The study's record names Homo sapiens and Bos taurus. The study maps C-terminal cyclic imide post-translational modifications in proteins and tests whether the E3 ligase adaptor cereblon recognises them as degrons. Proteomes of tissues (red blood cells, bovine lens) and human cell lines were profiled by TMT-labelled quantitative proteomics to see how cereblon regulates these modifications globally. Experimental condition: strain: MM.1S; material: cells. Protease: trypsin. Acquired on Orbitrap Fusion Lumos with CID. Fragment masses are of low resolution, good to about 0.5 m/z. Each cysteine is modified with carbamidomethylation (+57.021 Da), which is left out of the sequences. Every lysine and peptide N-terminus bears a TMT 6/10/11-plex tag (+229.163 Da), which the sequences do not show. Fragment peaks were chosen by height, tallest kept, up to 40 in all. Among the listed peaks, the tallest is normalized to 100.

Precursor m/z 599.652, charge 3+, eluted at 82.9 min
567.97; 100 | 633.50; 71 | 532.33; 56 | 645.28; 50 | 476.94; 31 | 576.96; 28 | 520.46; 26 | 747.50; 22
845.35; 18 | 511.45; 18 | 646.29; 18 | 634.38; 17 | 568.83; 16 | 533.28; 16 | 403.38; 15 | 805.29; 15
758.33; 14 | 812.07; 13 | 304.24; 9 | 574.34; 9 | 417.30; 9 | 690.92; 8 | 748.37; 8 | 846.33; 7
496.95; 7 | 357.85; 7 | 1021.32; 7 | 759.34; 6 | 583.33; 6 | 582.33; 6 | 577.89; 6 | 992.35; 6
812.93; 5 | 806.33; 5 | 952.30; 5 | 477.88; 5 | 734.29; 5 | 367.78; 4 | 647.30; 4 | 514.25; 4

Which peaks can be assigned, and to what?
304.24 y2+, 417.30 y3+, 645.28 y5+, 758.33 y6+, 845.35 y7+, 992.35 y8+, 496.95 y8++, 574.34 b4+, 734.29 b5+, 805.29 b6+, 403.38 b6++, 952.30 b7+, 476.94 b7++, 520.46 b8++, 576.96 b9++, 633.50 b10++, 690.92 b11++, 747.50 b12++, 812.07 b13++, 514.25 y4-H2O+, 511.45 b8-H2O++, 567.97 b9-H2O++, 532.33 y4+ or y9++, 646.29 y5+ M+1, 759.34 y6+ M+1, 806.33 b6+ M+1, 846.33 y7+ M+1

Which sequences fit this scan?
SSAVCAFSLLDIER
Posterior probability: 99%

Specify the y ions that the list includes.
y2, y3, y5, y6, y7 and y8.

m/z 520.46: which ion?
m/z 520.46 is due to b8++, that is, the first 8 residues (SSAVCAFS), charge 2+.

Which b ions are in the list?
b4, b5, b6, b7, b8, b9, b10, b11, b12 and b13.